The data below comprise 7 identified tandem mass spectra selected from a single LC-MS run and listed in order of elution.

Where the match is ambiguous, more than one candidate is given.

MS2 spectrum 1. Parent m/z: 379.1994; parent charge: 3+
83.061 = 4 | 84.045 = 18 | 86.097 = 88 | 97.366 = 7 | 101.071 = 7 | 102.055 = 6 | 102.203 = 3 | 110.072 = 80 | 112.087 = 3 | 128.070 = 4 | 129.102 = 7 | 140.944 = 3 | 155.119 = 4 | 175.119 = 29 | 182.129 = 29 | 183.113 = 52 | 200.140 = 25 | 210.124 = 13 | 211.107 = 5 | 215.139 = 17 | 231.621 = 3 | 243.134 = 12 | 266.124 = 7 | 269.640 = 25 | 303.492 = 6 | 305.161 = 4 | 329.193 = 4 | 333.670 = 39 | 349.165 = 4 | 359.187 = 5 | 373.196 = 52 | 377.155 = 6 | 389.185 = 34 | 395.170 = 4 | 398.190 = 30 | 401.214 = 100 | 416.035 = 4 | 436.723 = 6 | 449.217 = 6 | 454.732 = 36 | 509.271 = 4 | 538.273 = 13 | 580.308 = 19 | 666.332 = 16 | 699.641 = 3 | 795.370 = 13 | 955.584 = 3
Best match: QVLEGAHPER [99%]
Molecular formula: C48H78N16O16; Mass error: -1.6 ppm; Share of listed intensity explained: 82%; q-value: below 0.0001
Peaks accounted for: 84.045 -> imm E-H2O, 86.097 -> imm L/I, 101.071 -> a1, 102.055 -> imm E, 110.072 -> imm H, 112.087 -> imm R-NH3, 175.119 -> y1, 200.140 -> a2, 210.124 -> b2-H2O, 211.107 -> b2-NH3, 215.139 -> int. LE-CO, 243.134 -> int. LE, 266.124 -> int. GAH, 269.640 -> y4++, 303.492 -> y8+++, 305.161 -> y5++, 333.670 -> y6++, 359.187 -> b7-H2O++, 373.196 -> prec-H2O+++, 389.185 -> y7-H2O++, 395.170 -> int. EGAH, 398.190 -> y7++, 401.214 -> y3, 454.732 -> y8++, 509.271 -> b5-H2O, 538.273 -> y4, 580.308 -> b6-H2O, 666.332 -> y6, 795.370 -> y7

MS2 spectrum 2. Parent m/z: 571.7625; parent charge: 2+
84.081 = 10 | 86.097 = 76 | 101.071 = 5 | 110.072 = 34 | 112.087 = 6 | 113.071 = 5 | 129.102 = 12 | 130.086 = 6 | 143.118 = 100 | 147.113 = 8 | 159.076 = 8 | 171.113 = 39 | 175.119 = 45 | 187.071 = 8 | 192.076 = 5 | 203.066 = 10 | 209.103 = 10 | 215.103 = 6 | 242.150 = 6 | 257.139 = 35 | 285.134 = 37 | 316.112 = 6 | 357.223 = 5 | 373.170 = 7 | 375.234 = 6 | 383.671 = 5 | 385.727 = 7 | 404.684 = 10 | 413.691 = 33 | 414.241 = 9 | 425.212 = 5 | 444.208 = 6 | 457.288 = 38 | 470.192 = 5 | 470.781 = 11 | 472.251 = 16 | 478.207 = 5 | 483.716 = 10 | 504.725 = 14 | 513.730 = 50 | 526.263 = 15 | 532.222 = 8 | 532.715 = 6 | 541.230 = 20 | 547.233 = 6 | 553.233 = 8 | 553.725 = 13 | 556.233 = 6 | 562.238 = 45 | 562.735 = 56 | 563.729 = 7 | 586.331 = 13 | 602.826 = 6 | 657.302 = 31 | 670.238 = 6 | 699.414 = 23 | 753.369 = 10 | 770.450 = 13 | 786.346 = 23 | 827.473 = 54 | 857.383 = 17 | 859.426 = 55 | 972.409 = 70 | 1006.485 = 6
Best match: AVDAEMTYSR [99%]
Molecular formula: C47H75N13O18S; Mass error: +2.7 ppm; Share of listed intensity explained: 29%; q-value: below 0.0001
Peaks accounted for: 112.087 -> imm R-NH3, 143.118 -> a2, 171.113 -> b2, 175.119 -> y1, 316.112 -> int. DAE, 425.212 -> y3, 526.263 -> y4, 657.302 -> y5, 786.346 -> y6, 857.383 -> y7, 972.409 -> y8
Likely also present: SDIGALEPGKR (2+), giving 203.066 -> b2, 373.170 -> b4, 444.208 -> b5, 457.288 -> y4, 586.331 -> y5, 699.414 -> y6, 770.450 -> y7, 827.473 -> y8

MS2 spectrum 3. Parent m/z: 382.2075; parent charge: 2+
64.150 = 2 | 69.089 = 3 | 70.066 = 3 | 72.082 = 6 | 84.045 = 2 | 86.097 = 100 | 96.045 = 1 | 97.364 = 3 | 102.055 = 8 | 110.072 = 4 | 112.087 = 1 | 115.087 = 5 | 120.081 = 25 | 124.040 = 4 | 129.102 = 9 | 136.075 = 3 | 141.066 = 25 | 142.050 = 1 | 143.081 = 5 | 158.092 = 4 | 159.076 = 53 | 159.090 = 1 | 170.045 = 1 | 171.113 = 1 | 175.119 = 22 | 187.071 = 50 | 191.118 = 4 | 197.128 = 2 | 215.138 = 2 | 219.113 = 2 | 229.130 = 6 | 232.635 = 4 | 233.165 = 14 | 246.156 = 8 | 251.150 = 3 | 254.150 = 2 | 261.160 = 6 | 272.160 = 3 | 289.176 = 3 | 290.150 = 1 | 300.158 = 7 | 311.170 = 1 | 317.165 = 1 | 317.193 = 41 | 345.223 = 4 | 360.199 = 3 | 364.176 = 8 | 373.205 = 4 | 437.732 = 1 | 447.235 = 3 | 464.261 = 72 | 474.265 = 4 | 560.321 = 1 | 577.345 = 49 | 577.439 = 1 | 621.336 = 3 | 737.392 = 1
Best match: GELFAAR [99%]
Molecular formula: C34H54N10O10; Mass error: -2.6 ppm; Share of listed intensity explained: 83%; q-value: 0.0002
Peaks accounted for: 84.045 -> imm E-H2O, 86.097 -> imm L/I, 102.055 -> imm E, 112.087 -> imm R-NH3, 115.087 -> int. AA-CO, 120.081 -> imm F, 143.081 -> int. AA, 158.092 -> y1-NH3, 159.076 -> a2, 175.119 -> y1, 187.071 -> b2, 191.118 -> int. FA-CO, 219.113 -> int. FA, 229.130 -> y2-NH3, 232.635 -> y4++, 233.165 -> int. LF-CO, 246.156 -> y2, 261.160 -> int. LF, 272.160 -> a3, 289.176 -> y5++, 290.150 -> int. FAA, 300.158 -> b3, 317.193 -> y3, 373.205 -> prec-H2O++, 447.235 -> y4-NH3, 464.261 -> y4, 560.321 -> y5-NH3, 577.345 -> y5

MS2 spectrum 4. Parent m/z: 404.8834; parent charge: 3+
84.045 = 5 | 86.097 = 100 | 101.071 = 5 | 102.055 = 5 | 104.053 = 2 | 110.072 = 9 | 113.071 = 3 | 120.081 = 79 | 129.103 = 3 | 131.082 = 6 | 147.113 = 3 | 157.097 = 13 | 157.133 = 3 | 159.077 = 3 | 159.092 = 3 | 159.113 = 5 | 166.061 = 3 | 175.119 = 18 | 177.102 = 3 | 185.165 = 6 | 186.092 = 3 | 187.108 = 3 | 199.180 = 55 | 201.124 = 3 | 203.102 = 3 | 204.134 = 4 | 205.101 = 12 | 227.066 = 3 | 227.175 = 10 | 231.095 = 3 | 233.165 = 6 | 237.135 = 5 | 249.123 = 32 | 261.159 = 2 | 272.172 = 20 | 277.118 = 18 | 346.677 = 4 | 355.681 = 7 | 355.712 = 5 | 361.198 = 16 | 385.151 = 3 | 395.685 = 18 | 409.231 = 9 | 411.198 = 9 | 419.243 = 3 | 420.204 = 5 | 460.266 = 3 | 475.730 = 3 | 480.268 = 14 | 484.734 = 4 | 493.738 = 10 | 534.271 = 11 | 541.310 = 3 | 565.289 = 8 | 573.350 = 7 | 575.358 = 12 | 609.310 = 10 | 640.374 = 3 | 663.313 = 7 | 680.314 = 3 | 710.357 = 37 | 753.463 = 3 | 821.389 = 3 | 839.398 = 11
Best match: LIFETEAHPR [99%]
Molecular formula: C55H85N15O16; Mass error: -1.2 ppm; Share of listed intensity explained: 70%; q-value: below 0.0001
Peaks accounted for: 84.045 -> imm E-H2O, 86.097 -> imm L/I, 102.055 -> imm E, 110.072 -> imm H, 120.081 -> imm F, 175.119 -> y1, 199.180 -> a2, 203.102 -> int. ET-CO, 227.175 -> b2, 231.095 -> int. ET, 233.165 -> int. IF-CO, 249.123 -> int. FE-CO, 261.159 -> int. IF, 272.172 -> y2, 277.118 -> int. FE, 346.677 -> y6-H2O++, 355.681 -> y6++, 409.231 -> y3, 411.198 -> y7-H2O++, 420.204 -> y7++, 480.268 -> y4, 484.734 -> y8-H2O++, 493.738 -> y8++, 609.310 -> y5, 710.357 -> y6, 821.389 -> y7-H2O, 839.398 -> y7

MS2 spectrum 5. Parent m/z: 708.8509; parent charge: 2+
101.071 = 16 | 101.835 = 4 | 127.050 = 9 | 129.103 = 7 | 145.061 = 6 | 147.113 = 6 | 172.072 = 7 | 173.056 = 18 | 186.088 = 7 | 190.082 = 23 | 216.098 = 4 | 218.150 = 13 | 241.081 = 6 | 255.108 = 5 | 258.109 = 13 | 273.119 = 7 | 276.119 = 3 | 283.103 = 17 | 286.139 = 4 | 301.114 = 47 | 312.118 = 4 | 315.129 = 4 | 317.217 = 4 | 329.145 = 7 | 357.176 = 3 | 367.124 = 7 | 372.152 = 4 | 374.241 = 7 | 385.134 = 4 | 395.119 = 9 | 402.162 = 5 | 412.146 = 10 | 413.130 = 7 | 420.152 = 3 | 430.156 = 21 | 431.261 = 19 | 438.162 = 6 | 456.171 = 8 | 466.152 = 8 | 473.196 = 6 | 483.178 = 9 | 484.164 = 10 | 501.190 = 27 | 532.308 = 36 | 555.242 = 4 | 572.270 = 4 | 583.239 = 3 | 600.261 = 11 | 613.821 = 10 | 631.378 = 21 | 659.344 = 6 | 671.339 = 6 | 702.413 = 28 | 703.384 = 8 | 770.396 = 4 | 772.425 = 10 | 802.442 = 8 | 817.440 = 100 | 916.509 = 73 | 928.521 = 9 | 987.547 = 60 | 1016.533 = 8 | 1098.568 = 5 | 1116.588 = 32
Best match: AADCQGVIDQAVAR [90%]
Peaks accounted for: 101.071 -> imm Q, 258.109 -> b3, 659.344 -> y6, 772.425 -> y7, 928.521 -> y9

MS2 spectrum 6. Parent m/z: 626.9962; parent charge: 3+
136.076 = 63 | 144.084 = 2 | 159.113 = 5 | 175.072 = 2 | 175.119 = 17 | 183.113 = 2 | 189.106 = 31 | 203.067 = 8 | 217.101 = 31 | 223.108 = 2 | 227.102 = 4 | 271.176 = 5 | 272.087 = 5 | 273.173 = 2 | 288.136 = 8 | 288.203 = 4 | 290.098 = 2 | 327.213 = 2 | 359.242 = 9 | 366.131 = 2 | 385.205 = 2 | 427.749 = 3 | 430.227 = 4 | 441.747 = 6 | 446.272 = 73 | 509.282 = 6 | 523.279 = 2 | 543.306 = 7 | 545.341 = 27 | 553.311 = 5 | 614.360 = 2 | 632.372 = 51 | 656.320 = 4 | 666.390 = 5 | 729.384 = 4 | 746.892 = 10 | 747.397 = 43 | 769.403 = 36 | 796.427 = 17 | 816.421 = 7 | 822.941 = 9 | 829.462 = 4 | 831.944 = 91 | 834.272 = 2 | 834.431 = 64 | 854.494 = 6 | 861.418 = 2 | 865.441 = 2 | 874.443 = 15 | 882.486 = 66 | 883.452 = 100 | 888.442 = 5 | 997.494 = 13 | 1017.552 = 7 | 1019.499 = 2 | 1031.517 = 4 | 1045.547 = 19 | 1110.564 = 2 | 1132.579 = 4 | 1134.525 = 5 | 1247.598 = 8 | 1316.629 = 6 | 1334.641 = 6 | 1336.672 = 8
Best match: LCAVRPELYSDSVSAIR [90%]
Peaks accounted for: 136.076 -> imm Y, 175.072 -> int. SD-CO, 175.119 -> y1, 189.106 -> a2, 203.067 -> int. SD, 217.101 -> b2, 227.102 -> int. PE, 271.176 -> y2-NH3, 272.087 -> int. SDS-H2O, 273.173 -> y5++, 288.136 -> b3, 288.203 -> y2, 290.098 -> int. SDS, 327.213 -> int. AVR, 359.242 -> y3, 366.131 -> int. YSD, 385.205 -> b7++, 441.747 -> b8++, 446.272 -> y4, 523.279 -> b9++, 543.306 -> b5, 545.341 -> y5, 614.360 -> y6-H2O, 632.372 -> y6, 729.384 -> y7-H2O, 746.892 -> y13++, 747.397 -> y7, 769.403 -> b7, 796.427 -> y14++, 816.421 -> y8-H2O, 822.941 -> y15-H2O++, 831.944 -> y15++, 834.431 -> y8, 854.494 -> a8, 874.443 -> y16-H2O++, 882.486 -> b8, 883.452 -> y16++, 997.494 -> y9, 1017.552 -> a9, 1045.547 -> b9, 1132.579 -> b10, 1247.598 -> b11, 1316.629 -> b12-H2O, 1334.641 -> b12, 1336.672 -> y12

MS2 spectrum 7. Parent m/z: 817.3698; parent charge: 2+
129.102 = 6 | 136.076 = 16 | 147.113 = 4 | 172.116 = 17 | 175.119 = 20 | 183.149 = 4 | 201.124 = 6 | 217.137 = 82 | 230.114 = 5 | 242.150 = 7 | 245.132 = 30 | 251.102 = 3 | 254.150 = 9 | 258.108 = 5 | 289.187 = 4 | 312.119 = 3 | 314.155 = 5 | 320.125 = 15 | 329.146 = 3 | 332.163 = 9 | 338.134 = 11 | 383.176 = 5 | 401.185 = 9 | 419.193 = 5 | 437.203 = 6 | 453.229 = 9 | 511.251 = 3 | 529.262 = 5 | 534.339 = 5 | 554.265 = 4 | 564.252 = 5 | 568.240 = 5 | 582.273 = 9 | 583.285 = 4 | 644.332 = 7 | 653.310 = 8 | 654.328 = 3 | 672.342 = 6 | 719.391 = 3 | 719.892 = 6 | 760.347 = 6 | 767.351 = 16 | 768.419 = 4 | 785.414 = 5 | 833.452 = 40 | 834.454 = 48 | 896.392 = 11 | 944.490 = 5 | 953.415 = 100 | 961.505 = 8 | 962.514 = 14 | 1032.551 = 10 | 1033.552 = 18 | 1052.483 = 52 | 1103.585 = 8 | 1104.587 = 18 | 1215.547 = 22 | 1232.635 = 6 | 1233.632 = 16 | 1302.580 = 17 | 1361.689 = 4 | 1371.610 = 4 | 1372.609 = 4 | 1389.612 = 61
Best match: MISSYVGENAEFMR [99%]
Molecular formula: C70H108N18O23S2; Mass error: -1.6 ppm; Share of listed intensity explained: 55%; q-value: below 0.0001
Peaks accounted for: 136.076 -> imm Y, 175.119 -> y1, 201.124 -> int. IS, 217.137 -> a2, 245.132 -> b2, 251.102 -> int. SY, 314.155 -> b3-H2O, 320.125 -> int. SSY-H2O, 332.163 -> b3, 338.134 -> int. SSY, 401.185 -> b4-H2O, 419.193 -> b4, 437.203 -> int. SSYV, 453.229 -> y3, 564.252 -> b5-H2O, 582.273 -> y4, 653.310 -> y5, 767.351 -> y6, 896.392 -> y7, 953.415 -> y8, 1215.547 -> y10, 1302.580 -> y11, 1371.610 -> y12-H2O, 1372.609 -> y12-H2O 13C, 1389.612 -> y12
Likely also present: ASLQEAAQPSDFIVR (2+), giving 529.262 -> b5, 534.339 -> y4, 833.452 -> y7, 961.505 -> y8, 1032.551 -> y9, 1103.585 -> y10, 1232.635 -> y11

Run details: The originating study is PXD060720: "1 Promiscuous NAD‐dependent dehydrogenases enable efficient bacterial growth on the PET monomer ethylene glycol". Species: Paracoccus denitrificans SD1. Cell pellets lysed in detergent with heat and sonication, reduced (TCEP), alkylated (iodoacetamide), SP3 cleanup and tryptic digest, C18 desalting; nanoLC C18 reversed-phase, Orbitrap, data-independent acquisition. The sample: material: cells. Proteins were proteolysed with trypsin. Spectra were recorded on Orbitrap Exploris 480 using HCD fragmentation.